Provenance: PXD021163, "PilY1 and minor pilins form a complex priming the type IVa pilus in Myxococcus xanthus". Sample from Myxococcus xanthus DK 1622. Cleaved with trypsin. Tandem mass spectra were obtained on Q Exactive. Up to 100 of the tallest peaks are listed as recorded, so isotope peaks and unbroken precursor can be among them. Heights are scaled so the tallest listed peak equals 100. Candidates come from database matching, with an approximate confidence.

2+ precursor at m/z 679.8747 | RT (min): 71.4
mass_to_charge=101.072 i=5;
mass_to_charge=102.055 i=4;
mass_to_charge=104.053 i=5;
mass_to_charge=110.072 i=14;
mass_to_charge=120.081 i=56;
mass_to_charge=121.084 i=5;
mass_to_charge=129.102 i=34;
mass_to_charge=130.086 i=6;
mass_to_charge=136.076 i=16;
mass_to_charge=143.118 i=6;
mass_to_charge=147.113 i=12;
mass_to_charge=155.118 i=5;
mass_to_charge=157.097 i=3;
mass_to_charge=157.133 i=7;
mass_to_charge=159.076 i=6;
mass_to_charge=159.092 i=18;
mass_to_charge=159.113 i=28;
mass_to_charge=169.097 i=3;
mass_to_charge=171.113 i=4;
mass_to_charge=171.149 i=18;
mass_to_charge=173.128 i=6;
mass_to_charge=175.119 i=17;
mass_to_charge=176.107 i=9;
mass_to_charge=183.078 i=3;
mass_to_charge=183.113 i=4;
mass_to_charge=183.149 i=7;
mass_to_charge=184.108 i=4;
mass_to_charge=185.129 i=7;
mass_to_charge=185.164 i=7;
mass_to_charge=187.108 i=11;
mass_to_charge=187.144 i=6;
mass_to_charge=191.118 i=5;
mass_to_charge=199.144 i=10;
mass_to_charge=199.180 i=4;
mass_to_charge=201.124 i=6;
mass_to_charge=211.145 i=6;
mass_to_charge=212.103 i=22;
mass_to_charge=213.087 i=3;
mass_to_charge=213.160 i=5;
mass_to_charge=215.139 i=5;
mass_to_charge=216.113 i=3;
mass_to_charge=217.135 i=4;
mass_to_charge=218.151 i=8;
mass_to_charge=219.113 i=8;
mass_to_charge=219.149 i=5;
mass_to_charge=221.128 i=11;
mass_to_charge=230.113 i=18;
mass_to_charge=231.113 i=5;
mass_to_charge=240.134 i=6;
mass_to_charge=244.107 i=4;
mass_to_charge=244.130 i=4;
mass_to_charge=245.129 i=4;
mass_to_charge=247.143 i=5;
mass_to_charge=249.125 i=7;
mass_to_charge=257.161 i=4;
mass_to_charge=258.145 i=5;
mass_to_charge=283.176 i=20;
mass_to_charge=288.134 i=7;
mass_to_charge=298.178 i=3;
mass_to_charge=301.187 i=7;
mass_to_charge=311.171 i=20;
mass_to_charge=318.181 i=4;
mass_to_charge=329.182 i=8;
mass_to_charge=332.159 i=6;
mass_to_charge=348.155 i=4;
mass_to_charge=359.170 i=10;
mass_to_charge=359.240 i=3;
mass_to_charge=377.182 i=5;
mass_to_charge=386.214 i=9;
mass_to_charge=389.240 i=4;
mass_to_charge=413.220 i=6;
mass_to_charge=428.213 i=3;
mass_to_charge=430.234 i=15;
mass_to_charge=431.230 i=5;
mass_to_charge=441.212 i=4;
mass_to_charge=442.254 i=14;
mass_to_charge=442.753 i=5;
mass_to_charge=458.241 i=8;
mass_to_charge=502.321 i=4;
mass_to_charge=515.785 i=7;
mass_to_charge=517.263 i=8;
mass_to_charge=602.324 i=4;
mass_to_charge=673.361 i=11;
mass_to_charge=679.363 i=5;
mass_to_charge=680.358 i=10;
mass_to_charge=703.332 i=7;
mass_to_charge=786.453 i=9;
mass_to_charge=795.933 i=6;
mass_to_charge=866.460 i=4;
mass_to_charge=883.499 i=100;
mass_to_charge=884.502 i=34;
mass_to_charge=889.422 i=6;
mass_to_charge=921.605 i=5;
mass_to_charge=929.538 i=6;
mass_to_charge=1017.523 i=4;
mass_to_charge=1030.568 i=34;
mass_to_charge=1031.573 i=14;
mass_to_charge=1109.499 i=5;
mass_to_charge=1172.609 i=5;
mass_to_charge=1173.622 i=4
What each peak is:
- y1 +R, 175.119
- y3 +AL, 359.240
- y5 +NE, 602.324
- y6 +A, 673.361
- y7 +L, 786.453
- y8 +P, 883.499
- y8^2+, 442.254
- y9 +F, 1030.568
- y9^2+, 515.785
- b3 +AGT, 230.113
- b4 +V, 329.182
- b3-H2O, 212.103
- b4-H2O, 311.171
- b5-H2O, 458.241
- a2, 101.072
- a4, 301.187
- int GTV-H2O, 240.134
- int GTV, 258.145
- int LANE, 428.213
- E immonium, 102.055
- F immonium, 120.081
- F immonium isotope, 121.084
- y8^2+ isotope, 442.753
- y8 isotope, 884.502
- y9 isotope, 1031.573
Peptide matches:
1. AGTVFPLANEALR - high, 99%
Modifications: none
Formula: C61H99N17O18
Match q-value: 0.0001
Protein: Sigma-54 dependent transcriptional regulator, Fis family (MXAN_1345, Q1DCM1)
Position in protein: 39-51
Organism: Myxococcus xanthus
Order not shown by the fragments: A1-T3, N9-E10, A11-L12